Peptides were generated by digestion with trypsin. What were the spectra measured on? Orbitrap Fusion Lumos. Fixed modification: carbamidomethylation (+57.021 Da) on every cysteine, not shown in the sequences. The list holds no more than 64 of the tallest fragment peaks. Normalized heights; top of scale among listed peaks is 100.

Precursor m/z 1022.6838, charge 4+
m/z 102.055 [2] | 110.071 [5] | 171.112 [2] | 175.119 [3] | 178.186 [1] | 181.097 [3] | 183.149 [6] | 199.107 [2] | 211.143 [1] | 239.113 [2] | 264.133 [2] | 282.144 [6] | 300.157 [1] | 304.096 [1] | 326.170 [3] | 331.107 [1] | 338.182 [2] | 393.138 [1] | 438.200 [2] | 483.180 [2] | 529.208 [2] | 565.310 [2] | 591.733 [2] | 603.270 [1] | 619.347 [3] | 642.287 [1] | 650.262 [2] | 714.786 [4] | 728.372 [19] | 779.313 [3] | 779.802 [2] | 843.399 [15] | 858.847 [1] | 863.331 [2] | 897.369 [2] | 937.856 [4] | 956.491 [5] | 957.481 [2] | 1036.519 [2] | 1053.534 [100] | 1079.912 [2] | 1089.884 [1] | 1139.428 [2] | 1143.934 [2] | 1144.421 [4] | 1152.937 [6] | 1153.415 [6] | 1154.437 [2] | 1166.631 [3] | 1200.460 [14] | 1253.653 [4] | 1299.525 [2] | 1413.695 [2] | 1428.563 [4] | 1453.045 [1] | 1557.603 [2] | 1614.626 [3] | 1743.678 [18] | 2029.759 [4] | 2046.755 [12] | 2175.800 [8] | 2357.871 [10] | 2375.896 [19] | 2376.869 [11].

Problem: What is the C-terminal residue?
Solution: R = arginine.

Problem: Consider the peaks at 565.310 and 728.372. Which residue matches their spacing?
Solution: A gap of 163.062 fits tyrosine (Y), residue mass 163.063.

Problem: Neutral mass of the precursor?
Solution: The neutral mass is 4086.706 Da, from (m/z − 1.00728) × 4.

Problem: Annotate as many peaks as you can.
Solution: y8 at 1053.534, b21 at 2375.896, y5 at 728.372, b15 at 1743.678, y6 at 843.399, b10 at 1200.460, b18 at 2046.755, b21-H2O at 2357.871, b19 at 2175.800, b20++ at 1152.937, int. PTT-H2O at 282.144, int. IP-CO at 183.149, immonium H at 110.071, y7 at 956.491, b18-NH3 at 2029.759, y10 at 1253.653, b16++ at 937.856, b12 at 1428.563, b12++ at 714.786, b20-NH3++ at 1144.421, b14 at 1614.626, int. PID at 326.170, b13++ at 779.313, int. PT-H2O at 181.097, y1 at 175.119, y9 at 1166.631, int. PT at 199.107, b11++ at 650.262, b7 at 897.369, b10-H2O++ at 591.733, b2 at 239.113, b15-H2O++ at 863.331, y4 at 565.310, b20-H2O++ at 1143.934, y8-NH3 at 1036.519, y11 at 1413.695, b11 at 1299.525, b19-NH3++ at 1079.912, y2 at 338.182, b4 at 483.180, b13 at 1557.603, immonium E at 102.055, int. PT-CO at 171.112, int. DYN at 393.138, int. IP at 211.143, b26-NH3++ at 1453.045, int. PTT at 300.157, int. GMD at 304.096

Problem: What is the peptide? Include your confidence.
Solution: HTEDREEGMDVEEGEMGDEEAPTTCSIPIDYNLYR (99%)